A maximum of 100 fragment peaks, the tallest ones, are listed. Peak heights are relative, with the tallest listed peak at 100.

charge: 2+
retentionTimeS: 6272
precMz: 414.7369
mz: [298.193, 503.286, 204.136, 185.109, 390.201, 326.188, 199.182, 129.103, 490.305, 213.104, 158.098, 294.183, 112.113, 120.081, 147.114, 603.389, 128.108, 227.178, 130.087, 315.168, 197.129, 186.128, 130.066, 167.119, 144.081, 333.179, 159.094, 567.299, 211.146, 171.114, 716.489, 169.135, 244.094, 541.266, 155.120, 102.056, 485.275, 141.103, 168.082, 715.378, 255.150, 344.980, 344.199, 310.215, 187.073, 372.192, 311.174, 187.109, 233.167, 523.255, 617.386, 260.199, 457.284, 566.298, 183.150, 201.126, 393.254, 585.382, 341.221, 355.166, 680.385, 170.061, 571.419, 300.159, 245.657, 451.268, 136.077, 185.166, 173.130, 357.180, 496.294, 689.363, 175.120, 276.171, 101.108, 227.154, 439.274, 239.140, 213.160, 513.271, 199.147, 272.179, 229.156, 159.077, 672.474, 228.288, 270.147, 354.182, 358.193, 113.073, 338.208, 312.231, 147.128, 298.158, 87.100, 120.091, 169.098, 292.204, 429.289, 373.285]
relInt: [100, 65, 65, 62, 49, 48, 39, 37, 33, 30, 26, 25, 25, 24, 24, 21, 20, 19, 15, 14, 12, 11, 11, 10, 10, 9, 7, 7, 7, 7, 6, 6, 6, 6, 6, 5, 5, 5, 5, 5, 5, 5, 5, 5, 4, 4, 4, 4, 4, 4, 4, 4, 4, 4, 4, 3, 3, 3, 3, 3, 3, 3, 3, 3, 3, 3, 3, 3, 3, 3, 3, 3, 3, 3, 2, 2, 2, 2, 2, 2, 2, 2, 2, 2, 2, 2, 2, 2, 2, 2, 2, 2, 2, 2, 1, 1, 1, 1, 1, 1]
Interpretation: (+26)-LWIGEGK
Probability correct: 0.80
Also possible: something else [0.20]
Neutral mass: 827.459 Da
Fragment matches:
y1	147.11
y2	204.14
y3	333.18
y4	390.20
y5	503.29
y6	689.36
b2	326.19
b3	439.27
b4	496.29
y1-H2O	129.10
y1-NH3	130.09
y2-NH3	187.11
y3-H2O	315.17
y4-H2O	372.19
y5-H2O	485.28
a1	112.11
a2	298.19
int(GE-CO)	159.08
int(IG)	171.11
int(GE)	187.07
int(GEG)	244.09
int(IGE)	300.16
int(IGEG)	357.18
K immonium	101.11
E immonium	102.06
W immonium	159.09

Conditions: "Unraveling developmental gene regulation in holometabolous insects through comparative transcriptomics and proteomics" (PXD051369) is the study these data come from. The biological source of the sample is Bombyx mori. Conditions of this sample: material: whole animal; time: egg, freshly laid (white); stage: egg. Digestion enzyme: trypsin. Setup: Orbitrap Exploris 480, HCD.